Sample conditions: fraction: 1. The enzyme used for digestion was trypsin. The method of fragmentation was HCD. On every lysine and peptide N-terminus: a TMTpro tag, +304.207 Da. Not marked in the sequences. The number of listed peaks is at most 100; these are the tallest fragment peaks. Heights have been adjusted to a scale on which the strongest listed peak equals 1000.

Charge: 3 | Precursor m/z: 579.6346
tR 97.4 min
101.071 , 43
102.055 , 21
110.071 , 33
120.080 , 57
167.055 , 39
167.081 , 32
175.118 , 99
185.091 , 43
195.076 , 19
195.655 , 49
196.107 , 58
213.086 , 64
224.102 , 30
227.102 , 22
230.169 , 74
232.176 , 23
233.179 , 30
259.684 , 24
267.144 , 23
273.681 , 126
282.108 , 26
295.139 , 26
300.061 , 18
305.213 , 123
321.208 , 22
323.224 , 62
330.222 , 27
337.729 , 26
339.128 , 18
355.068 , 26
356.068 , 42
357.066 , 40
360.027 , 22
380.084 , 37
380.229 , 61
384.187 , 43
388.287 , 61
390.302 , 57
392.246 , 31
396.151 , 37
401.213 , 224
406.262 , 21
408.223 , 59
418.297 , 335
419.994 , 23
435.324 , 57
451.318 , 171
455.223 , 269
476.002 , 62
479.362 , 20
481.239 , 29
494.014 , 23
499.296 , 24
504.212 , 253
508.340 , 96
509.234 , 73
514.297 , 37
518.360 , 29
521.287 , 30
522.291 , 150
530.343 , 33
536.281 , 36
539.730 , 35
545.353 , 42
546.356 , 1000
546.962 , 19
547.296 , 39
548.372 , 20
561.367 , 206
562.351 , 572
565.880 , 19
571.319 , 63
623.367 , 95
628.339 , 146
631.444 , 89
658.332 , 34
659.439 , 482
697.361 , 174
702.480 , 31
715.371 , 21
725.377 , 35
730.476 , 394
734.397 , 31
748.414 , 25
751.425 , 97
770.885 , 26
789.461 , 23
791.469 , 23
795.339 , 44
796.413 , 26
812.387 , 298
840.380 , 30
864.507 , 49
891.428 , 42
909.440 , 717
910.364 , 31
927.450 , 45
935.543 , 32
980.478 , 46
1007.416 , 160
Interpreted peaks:
| m/z | ion |
|---|---|
| 175.12 | y1 |
| 401.21 | y3 |
| 514.30 | y4 |
| 571.32 | y5 |
| 628.34 | y6 |
| 795.34 | y7 |
| 910.36 | y8 |
| 1007.42 | y9 |
| 504.21 | y9^2 |
| 539.73 | y10^2 |
| 418.30 | b1 |
| 546.36 | b2 |
| 659.44 | b3 |
| 730.48 | b4 |
| 384.19 | y3-NH3 |
| 697.36 | y7-H3PO4 |
| 812.39 | y8-H3PO4 |
| 909.44 | y9-H3PO4 |
| 455.22 | y9-H3PO4^2 |
| 980.48 | y10-H3PO4 |
| 390.30 | a1 |
| 518.36 | a2 |
| 631.44 | a3 |
| 702.48 | a4 |
| 185.09 | PD-CO internal |
| 213.09 | PD internal |
| 227.10 | PE internal |
| 380.08 | PDS(+79.97) internal |
| 101.07 | imm Q |
| 102.06 | imm E |
| 305.21 | intact tag |
Suggested sequence: IQIAPDS(+79.97)GGLPER
Chance of being right: 99%
Modified residues: phosphorylation on S7; Elemental formula: C66[13C]7H123N18[15N]2O26P; Calculated mass: 1735.8831 Da; Precursor mass error: -0.6 ppm; Intensity explained: 60%; Bond coverage: 11 of 12; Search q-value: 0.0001